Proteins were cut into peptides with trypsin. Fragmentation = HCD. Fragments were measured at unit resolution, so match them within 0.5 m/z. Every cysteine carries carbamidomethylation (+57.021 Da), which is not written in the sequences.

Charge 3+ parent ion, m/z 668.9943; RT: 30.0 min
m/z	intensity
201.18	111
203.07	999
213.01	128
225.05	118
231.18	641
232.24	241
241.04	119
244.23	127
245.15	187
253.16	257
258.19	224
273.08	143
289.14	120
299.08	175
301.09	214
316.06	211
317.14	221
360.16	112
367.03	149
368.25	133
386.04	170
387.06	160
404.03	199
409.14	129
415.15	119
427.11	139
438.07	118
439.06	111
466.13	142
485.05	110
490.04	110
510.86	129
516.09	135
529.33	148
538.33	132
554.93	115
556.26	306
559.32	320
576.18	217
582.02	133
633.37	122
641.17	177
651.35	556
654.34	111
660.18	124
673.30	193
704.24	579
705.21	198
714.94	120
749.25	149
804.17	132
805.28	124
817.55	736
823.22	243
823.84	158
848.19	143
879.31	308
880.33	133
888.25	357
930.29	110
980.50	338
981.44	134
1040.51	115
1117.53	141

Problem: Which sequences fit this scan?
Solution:
1. TEENGELDHYIGAATTKR | secure, 98%

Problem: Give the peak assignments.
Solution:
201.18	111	?
203.07	999	a_2
213.01	128	b_2-18
225.05	118	?
231.18	641	b_2
232.24	241	?
241.04	119	?
244.23	127	?
245.15	187	?
253.16	257	y_4(2+)
258.19	224	?
273.08	143	?
289.14	120	?
299.08	175	?
301.09	214	?
316.06	211	?
317.14	221	?
360.16	112	b_3
367.03	149	?
368.25	133	?
386.04	170	?
387.06	160	?
404.03	199	y_3
409.14	129	?
415.15	119	?
427.11	139	?
438.07	118	?
439.06	111	?
466.13	142	?
485.05	110	?
490.04	110	?
510.86	129	?
516.09	135	?
529.33	148	?
538.33	132	?
554.93	115	?
556.26	306	?
559.32	320	y_10(2+)
576.18	217	y_5
582.02	133	?
633.37	122	?
641.17	177	?
651.35	556	b_11(2+)
654.34	111	?
660.18	124	b_6
673.30	193	y_12(2+)
704.24	579	y_7
705.21	198	y_7 13C
714.94	120	?
749.25	149	?
804.17	132	?
805.28	124	?
817.55	736	y_8
823.22	243	y_15(2+)
823.84	158	?
848.19	143	?
879.31	308	?
880.33	133	?
888.25	357	b_8
930.29	110	?
980.50	338	y_9
981.44	134	y_9 13C
1040.51	115	?
1117.53	141	y_10

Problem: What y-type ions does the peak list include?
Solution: y3, y4, y5, y7, y8, y9, y10, y12 and y15.

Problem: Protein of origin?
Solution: Uncharacterized HTH-type transcriptional regulator YdeE (ydeE, P96662), residues 196 to 213.